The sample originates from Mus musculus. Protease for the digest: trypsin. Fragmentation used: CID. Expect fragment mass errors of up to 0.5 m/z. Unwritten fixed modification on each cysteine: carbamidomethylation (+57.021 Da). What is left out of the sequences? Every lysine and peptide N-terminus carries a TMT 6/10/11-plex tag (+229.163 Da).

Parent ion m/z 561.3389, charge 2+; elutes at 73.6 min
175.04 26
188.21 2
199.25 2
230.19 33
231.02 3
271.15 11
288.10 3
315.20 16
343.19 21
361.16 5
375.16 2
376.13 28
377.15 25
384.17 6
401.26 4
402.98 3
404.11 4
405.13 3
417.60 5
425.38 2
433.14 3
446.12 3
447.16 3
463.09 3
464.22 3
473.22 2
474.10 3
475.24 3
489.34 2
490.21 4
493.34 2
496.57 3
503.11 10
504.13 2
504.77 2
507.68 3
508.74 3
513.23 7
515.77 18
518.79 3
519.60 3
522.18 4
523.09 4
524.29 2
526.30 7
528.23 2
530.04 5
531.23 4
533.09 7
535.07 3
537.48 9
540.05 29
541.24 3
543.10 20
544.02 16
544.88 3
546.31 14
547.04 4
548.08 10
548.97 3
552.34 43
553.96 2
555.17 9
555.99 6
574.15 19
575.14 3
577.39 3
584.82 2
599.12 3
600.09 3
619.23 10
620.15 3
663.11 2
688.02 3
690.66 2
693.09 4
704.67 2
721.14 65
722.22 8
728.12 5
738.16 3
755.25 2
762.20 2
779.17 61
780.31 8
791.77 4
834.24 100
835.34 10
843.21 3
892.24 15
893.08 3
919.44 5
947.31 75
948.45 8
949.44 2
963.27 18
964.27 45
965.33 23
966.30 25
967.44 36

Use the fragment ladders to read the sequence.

Charge 2+ and m/z 561.3389 put the neutral mass of the precursor at 1120.663 Da.

In the y series, reading runs from the C-terminus and begins at water plus a proton (19.018):
y1 175.04: +156.02 = R
y2 288.10: +113.06 = L/I
y4 548.08: +259.98 = possibly E + M, or F + L/I, or L/I + M(+15.99), or P + Y (order not shown)
y5 619.23: +71.15 = A
y6 779.17: +159.94 = C(+57.02)
Last y ion to whole peptide (MH+): 342.50 = L/I with the terminal +229.16

b series, read from the N-terminus, beginning at a proton (1.007):
b1 343.19: +342.18 = L/I with the terminal +229.16
b2 503.11: +159.92 = C(+57.02)
b3 574.15: +71.04 = A
b4 721.14: +146.99 = F
b5 834.24: +113.10 = L/I
b6 947.31: +113.07 = L/I
Interval from the last b ion to the full peptide (MH+ less H2O): 156.35 = R

The matching peptide is ICAFLLR; 1120.663 Da is its calculated mass. Telling L from I takes more than these masses.

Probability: 99%
Annotation: y_1 175.04, y_2 288.10, a_1 315.20, b_1 343.19, b_2 503.11, b_2 isotope 504.13, a_3 546.31, y_4 548.08, y_4 isotope 548.97, prec-H2O 2+ 552.34, b_3 574.15, b_3 isotope 575.14, y_5 619.23, y_5 isotope 620.15, b_4 721.14, b_4 isotope 722.22, y_6 779.17, y_6 isotope 780.31, b_5 834.24, b_5 isotope 835.34, b_6 947.31, b_6 isotope 948.45